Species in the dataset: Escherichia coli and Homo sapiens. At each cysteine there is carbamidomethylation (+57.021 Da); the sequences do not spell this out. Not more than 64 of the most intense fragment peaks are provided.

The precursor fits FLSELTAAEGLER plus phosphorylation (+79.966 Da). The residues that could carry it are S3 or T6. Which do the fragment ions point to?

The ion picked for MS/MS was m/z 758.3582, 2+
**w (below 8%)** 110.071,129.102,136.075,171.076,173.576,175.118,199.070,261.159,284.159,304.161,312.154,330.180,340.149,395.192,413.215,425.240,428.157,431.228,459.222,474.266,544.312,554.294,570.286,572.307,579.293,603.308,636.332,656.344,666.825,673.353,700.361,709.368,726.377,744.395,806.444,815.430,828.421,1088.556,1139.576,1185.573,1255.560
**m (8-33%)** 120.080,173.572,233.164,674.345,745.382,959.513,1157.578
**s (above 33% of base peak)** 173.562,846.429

What is seen for y8 at 846.429, y9 at 959.513 and y10 at 1088.556 fits S3 and does not fit T6. Assigned site S3: FLS(ph)ELTAAEGLER.

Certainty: 99%
Assignments:
846.429,y8
745.382,y7
674.345,y6
959.513,y9
1157.578,y11-98
233.164,a2
120.080,Imm-F
459.222,b4-98
474.266,y4
261.159,b2
603.308,y5
572.307,b5-98
1088.556,y10
330.180,b3-98
175.118,y1
1255.560,y11
709.368,precursor-98^2
673.353,b6-98
579.293,y11-98^2
304.161,y2
428.157,b3
815.430,b8-98
828.421,y8-18
744.395,b7-98